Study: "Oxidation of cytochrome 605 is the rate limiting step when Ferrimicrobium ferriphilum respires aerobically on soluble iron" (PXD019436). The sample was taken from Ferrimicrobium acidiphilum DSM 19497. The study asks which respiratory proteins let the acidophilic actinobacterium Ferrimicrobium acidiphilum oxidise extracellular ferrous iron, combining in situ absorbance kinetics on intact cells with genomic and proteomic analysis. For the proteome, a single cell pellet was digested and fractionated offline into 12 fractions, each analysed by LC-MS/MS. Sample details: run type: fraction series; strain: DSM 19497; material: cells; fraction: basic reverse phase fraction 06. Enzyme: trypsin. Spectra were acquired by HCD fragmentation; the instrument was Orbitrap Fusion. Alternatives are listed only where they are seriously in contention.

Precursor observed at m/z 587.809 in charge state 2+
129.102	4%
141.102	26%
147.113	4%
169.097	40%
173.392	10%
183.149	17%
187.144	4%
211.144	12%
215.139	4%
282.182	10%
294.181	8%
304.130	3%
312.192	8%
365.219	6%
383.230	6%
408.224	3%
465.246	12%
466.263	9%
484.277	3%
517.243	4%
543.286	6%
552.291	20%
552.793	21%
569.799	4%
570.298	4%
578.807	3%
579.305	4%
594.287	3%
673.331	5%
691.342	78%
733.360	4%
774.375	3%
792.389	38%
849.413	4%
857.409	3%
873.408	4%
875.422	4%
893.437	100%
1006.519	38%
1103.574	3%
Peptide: APITTPQ[+0.9840]GGGFK
Estimated probability: 99%
Calculated monoisotopic mass: 1173.6030 Da
Intensity explained: 92%
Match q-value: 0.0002
Protein: Isocitrate dehydrogenase [NADP] (icd1, A0A0D8FWG7)
Organism: Ferrimicrobium acidiphilum
Measured neutral mass: 1173.603 Da
Matched peaks:
mz,ion
129.102,y1-H2O
141.102,a2
147.113,y1
169.097,b2
183.149,int PI-CO
187.144,int IT-CO
211.144,int PI
215.139,int IT
282.182,b3
294.181,y2
312.192,int PIT
365.219,b4-H2O
383.230,b4
408.224,y4
465.246,y5
466.263,b5-H2O
484.277,b5
543.286,y11-H2O++
552.291,y11++
552.793,y11++ isotope
578.807,precursor-H2O++
579.305,precursor-H2O++ isotope
594.287,y6
691.342,y7
774.375,y8-H2O
792.389,y8
875.422,y9-H2O
893.437,y9
1006.519,y10
1103.574,y11